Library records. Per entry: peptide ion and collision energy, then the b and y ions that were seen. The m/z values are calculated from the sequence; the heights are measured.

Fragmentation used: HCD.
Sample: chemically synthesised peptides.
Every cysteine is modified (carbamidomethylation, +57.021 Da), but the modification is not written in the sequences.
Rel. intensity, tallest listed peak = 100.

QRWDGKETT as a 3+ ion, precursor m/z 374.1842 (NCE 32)
120.0655	100	y1
221.1132	15	y2
236.1268	7	b3++
268.1397	83	y5++
285.1670	23	b2
450.7198	11	b7++
471.2463	15	b3
535.2722	12	y5
586.2732	17	b4
643.2947	96	b5
771.3896	8	b6

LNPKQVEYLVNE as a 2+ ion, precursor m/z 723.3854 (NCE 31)
148.0604	11	y1
228.1343	39	b2
262.1034	100	y2
325.1870	1	b3
361.1718	17	y3
405.2294	5	b7++
453.2820	11	b4
474.2558	4	y4
486.7611	25	b8++
543.3031	11	b9++
581.3406	8	b5
609.8219	2	y10++
637.3192	2	y5
680.4090	10	b6
809.4516	24	b7
972.5149	40	b8
1085.5990	30	b9
1184.6674	14	b10
1218.6365	9	y10

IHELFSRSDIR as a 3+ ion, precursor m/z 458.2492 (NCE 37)
175.1190	20	y1
251.1503	14	b2
288.2030	100	y2
380.1928	6	b3
403.2299	1	y3
440.7354	1	y7++
490.2620	3	y4
497.2774	9	y8++
561.7988	16	y9++
630.3282	3	y10++

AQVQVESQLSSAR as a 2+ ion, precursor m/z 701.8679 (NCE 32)
175.1190	6	y1
200.1030	100	b2
246.1561	3	y2
299.1714	24	b3
333.1881	6	y3
420.2201	17	y4
427.2299	9	b4
526.2984	4	b5
533.3042	12	y5
602.3200	1	y11++
661.3628	9	y6
748.3948	38	y7
877.4374	72	y8
976.5058	66	y9
1104.5643	50	y10
1203.6328	40	y11

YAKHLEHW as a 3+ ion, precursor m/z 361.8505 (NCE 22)
205.0972	18	y1
235.1077	6	b2
250.6344	7	b4++
292.6450	6	y4++
307.1765	2	b5++
342.1561	6	y2
361.1745	15	y5++
363.2027	1	b3
425.2219	18	y6++
440.2272	61	b7++
460.7405	100	y7++
471.1987	8	y3
500.2616	3	b4
584.2827	13	y4
721.3416	13	y5
742.3882	3	b6

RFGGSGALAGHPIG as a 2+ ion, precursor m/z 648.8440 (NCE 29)
189.1234	4	y2
286.1761	100	y3
373.7008	2	b8++
409.2194	2	b9++
423.2350	3	y4
437.7301	2	b10++
480.2565	3	y5
506.2596	74	b11++
551.2936	2	y6
554.7859	18	b12++
611.3280	35	b13++
633.3104	3	b7
746.3944	6	b8
817.4315	11	b9
874.4530	49	b10
993.5112	1	y12
1011.5119	99	b11
1140.5796	1	y13

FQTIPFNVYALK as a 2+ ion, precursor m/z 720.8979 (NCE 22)
147.1128	2	y1
260.1969	2	y2
276.1343	73	b2
331.2340	2	y3
377.1819	39	b3
476.2686	7	y8++
490.2660	22	b4
494.2973	3	y4
532.8106	1	y9++
647.3637	2	y11++
707.4086	1	y6
854.4771	2	y7
951.5298	100	y8
1064.6139	10	y9
1165.6616	32	y10

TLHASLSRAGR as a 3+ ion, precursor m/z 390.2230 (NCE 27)
175.1190	2	y1
215.1390	3	b2
303.1775	2	y3
330.2010	1	y6++
352.1979	7	b3
373.7170	17	y7++
409.2356	71	y8++
477.7650	100	y9++
534.3071	5	y10++
746.4268	2	y7
817.4639	1	y8

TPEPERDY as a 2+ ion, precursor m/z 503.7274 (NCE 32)
182.0812	2	y1
199.1077	29	b2
328.1503	6	b3
340.1559	9	y5++
453.2092	24	y3
582.2518	3	y4
679.3046	100	y5
808.3472	27	y6
905.4000	9	y7

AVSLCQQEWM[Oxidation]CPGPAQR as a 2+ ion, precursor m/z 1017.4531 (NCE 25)
171.1128	5	b2
175.1190	15	y1
258.1448	10	b3
303.1775	14	y2
371.2289	5	b4
374.2146	2	y3
471.2674	22	y4
528.2889	10	y5
531.2595	6	b5
625.3416	100	y6
659.3181	7	b6
688.2977	3	y11++
752.3270	6	y12++
785.3723	61	y7
787.3767	11	b7
832.3423	19	y13++
888.8843	12	y14++
916.4193	16	b8
932.4077	59	y8
1102.4987	10	b9
1118.4869	52	y9
1247.5295	39	y10
1249.5341	14	b10
1375.5881	27	y11
1409.5647	14	b11
1503.6467	17	y12
1506.6174	2	b12
1563.6389	4	b13
1663.6774	14	y13
1731.7288	3	b15
1859.7874	2	b16
1863.7935	2	y15

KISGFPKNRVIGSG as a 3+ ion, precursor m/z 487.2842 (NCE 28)
163.0713	11	y2
220.0928	5	y3
242.1863	5	b2
464.2722	29	y9++
533.3082	11	b5
537.8063	3	y10++
564.3378	5	b10++
566.3171	5	y11++
609.8331	100	y12++
620.8799	8	b11++
649.3906	8	b12++
666.3751	76	y13++
692.9066	3	b13++
702.3893	18	y7
830.4843	5	y8
927.5370	11	y9